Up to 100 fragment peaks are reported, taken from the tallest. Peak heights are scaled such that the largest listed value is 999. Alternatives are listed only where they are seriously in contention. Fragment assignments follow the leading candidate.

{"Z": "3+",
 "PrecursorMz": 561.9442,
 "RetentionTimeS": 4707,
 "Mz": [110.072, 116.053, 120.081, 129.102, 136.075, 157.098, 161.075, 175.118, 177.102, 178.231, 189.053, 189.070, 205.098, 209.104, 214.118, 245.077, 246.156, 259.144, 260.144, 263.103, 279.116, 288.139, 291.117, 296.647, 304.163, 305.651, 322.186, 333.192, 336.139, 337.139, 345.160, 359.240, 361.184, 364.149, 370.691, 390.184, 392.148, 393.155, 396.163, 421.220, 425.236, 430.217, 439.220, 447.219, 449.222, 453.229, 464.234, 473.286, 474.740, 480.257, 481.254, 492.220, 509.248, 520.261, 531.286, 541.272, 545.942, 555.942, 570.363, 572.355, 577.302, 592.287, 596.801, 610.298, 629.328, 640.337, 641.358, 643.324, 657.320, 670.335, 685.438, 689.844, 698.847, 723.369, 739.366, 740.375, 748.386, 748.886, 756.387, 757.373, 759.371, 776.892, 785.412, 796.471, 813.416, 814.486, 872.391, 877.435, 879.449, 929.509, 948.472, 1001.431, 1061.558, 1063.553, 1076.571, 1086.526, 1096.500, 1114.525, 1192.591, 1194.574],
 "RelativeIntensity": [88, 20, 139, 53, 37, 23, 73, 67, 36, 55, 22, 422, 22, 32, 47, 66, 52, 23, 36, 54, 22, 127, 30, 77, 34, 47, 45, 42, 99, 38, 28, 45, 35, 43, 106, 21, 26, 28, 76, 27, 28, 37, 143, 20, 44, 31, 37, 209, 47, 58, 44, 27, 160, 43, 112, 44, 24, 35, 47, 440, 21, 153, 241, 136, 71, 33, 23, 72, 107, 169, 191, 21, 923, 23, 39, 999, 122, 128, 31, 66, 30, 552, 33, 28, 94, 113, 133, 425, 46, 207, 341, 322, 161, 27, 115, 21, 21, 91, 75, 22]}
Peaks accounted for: Imm-H = 110.072; Imm-F = 120.081; int. GV-CO = 129.102; Imm-Y = 136.075; int. GV = 157.098; a2 = 161.075; y1 = 175.118; int. GF-CO = 177.102; b2 = 189.070; int. GF = 205.098; int. AH = 209.104; int. GVG = 214.118; y2-NH3 = 259.144; a3 = 260.144; int. FM = 279.116; b3 = 288.139; int. LAH = 322.186; int. GFM = 336.139; b4 = 345.160; y6 2+ = 370.691; y7-H2O 2+ = 430.217; y7 2+ = 439.220; int. GFML = 449.222; int. MLAH = 453.229; y8 2+ = 474.740; y4 = 480.257; y9 2+ = 531.286; prec-H2O 3+ = 555.942; y10 2+ = 596.801; y5 = 643.324; y11 2+ = 670.335; y12-H2O 2+ = 689.844; y12 2+ = 698.847; y6 = 740.375; y13 2+ = 748.386; y13 2+ isotope = 748.886; y14 2+ = 776.892; y7 = 877.435; y8 = 948.472; y9 = 1061.558; y10 = 1192.591
First choice: MGVGFMLAHPYGFTR (near certain)
Modifications: none; Elemental formula: C78H114N20O18S2; Calculated monoisotopic mass: 1682.8061 Da; Mass error: +2.7 ppm; Matched intensity: 60%; Measured neutral mass: 1682.811 Da; Order not fixed by the main ion series: G12-T14

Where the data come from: Enzymatic digestion was performed using trypsin. Spectra were recorded on Orbitrap Fusion Lumos using HCD fragmentation.